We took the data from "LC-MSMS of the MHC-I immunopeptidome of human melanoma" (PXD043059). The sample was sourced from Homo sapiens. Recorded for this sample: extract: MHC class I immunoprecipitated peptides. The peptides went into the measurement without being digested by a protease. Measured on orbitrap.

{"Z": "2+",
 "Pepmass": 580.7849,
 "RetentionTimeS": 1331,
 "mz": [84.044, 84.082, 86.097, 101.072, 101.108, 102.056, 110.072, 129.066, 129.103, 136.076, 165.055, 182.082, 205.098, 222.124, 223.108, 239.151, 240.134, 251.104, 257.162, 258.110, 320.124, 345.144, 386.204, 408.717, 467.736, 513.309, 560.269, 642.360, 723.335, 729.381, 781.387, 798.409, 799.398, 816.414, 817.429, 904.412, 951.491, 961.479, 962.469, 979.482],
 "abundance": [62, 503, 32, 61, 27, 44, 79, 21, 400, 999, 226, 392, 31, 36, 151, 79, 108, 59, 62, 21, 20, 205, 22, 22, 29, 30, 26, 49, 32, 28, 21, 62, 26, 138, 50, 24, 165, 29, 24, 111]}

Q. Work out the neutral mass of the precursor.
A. The expression (m/z − 1.00728) × 2 evaluates to 1159.555 Da.

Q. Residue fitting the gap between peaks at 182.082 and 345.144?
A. With a residue mass of 163.063, tyrosine (Y) matches the gap of 163.062.

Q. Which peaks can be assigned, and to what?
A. 182.082 is y1 | 345.144 is y2 | 904.412 is y7 | 257.162 is b2 | 513.309 is b4 | 642.360 is b5 | 729.381 is b6 | 816.414 is b7 | 408.717 is b7^2 | 979.482 is b8 | 239.151 is b2-18 | 240.134 is b2-17 | 798.409 is b7-18 | 799.398 is b7-17 | 961.479 is b8-18 | 962.469 is b8-17 | 101.108 is a1 | 951.491 is a8 | 223.108 is SY-28 internal | 251.104 is SY internal | 258.110 is QE internal | 386.204 is KQE internal | 84.044 is imm(E-18) | 84.082 is imm(K-17) | 101.072 is imm(Q) | 102.056 is imm(E) | 136.076 is imm(Y)

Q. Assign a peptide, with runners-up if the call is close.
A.
1. KQKQESSYY [very strong, 99%]

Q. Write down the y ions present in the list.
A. y1, y2 and y7.

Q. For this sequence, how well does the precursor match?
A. Calculation gives m/z 580.7828, hence an error of +3.7 ppm.

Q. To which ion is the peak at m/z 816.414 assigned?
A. The signal at m/z 816.414 is annotated b7: the first 7 residues (KQKQESS), charge 1+.

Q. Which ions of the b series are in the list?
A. b2, b4, b5, b6, b7 and b8.